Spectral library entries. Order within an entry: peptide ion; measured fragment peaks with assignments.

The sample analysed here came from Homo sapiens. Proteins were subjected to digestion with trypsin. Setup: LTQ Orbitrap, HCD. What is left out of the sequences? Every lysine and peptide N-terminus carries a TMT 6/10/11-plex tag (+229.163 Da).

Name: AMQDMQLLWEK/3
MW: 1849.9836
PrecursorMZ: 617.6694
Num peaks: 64
110.07 8
120.08 9
132.08 4
136.08 7
141.10 4
147.06 2
159.09 29 immonium W
170.06 8
175.16 2
188.16 2
199.18 2
216.10 2
219.08 3
227.07 2
230.17 39 intact tag
230.19 2
244.09 3 internal-QD
248.18 3
260.11 3 internal-MQ
272.18 3 internal-LW-CO
273.21 4 a1
299.10 2
300.17 2 internal-LW
301.21 9 b1
315.26 2
337.69 5 y3-NH3++
338.17 5
343.25 5
349.24 2
375.13 2 internal-MQD
376.28 46 y1
377.24 8
404.25 2 a2
430.25 2
432.25 15 b2
447.31 2
449.27 4
462.33 3
487.31 7 y2-H2O
490.32 17
505.32 44 y2
507.35 3
532.31 2 a3
560.31 10 b3
590.39 5
600.35 2
603.35 2
646.36 2
647.36 3
658.31 3 b4-NH3
675.33 100 b4
675.41 2
691.40 36 y3
731.40 3
778.38 2 a5
804.48 11 y4
806.37 25 b5
806.47 2
823.40 8
906.44 10 a6
917.57 3 y5
934.43 35 b6
1019.52 2 a7
1047.52 7 b7
Probability: 0.99

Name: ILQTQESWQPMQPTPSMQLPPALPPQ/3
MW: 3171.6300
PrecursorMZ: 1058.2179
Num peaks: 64
110.07 19
120.08 9
136.08 5
138.06 3
141.10 3 internal-PA-CO
147.08 14 y1
153.10 4
159.09 13 immonium W
167.08 3 internal-PS-H2O
167.12 4 internal-PP-CO
169.10 7 internal-PA
171.11 3
171.40 4
175.12 5
181.10 3
183.15 3 internal-LP-CO
185.09 5 internal-PS
188.16 4
195.11 13 internal-PP
201.11 5 internal-PM-CO
211.14 4 internal-LP
212.10 3
226.12 3 y2-H2O
227.10 4 y2-NH3
229.10 5 internal-PM
230.17 36 intact tag
244.13 72 y2
244.15 4
246.13 5
248.18 13
260.11 3 internal-MQ
266.15 22 internal-PPA
315.26 5 a1
324.16 4 y3-NH3
341.18 100 y3
343.26 12 b1
351.24 15
357.16 13 internal-QPM
376.28 14
379.23 20 internal-LPPA
390.72 3
444.19 11 internal-PSMQ
456.34 9 b2
473.33 3
489.36 3
557.28 5 internal-PSMQL
584.40 11 b3
624.28 3
642.29 3 internal-PTPSMQ
685.45 8 b4
719.41 5 y7
755.38 5
813.51 7 b5
942.55 16 b6
1011.57 7 b7-H2O
1029.58 18 b7
1187.66 5 a8
1197.63 4
1198.65 4
1215.66 6 b8
1232.68 6
1315.72 3 a9
1343.72 20 b9
2887.11 4
Probability: 0.99

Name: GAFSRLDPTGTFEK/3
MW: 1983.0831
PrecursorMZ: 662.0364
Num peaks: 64
110.07 37
112.09 4 immonium R-NH3
115.09 4
120.08 19 immonium F
136.08 9
158.09 6
159.09 9
171.11 5
173.15 4
175.12 19
175.16 7
188.16 7
195.08 4
220.15 4
230.17 97 intact tag
230.19 6
248.18 22
258.16 5
329.24 4
343.26 4
345.20 5
358.23 5 b2
374.72 7 b5++
376.28 100 y1
392.25 4
402.22 4
416.24 5
433.30 10
442.33 5
447.31 4
452.78 14
473.26 6
473.33 5
475.34 22
488.77 43 b7++
504.34 4
505.32 4 y2
511.79 5
515.31 8
547.34 5
561.33 6
586.34 6
609.35 6
617.87 6
619.38 4
628.36 4
630.37 44
634.38 5 y3-H2O
637.83 8
644.40 8
699.43 5
731.41 6 b5-NH3
743.39 3
784.91 5
810.45 5 y5
818.50 5
819.42 8
846.49 4
911.50 4 y6
913.99 4
959.52 7 b7-NH3
976.54 6 b7
1008.56 17 y7
1102.61 9
Probability: 0.99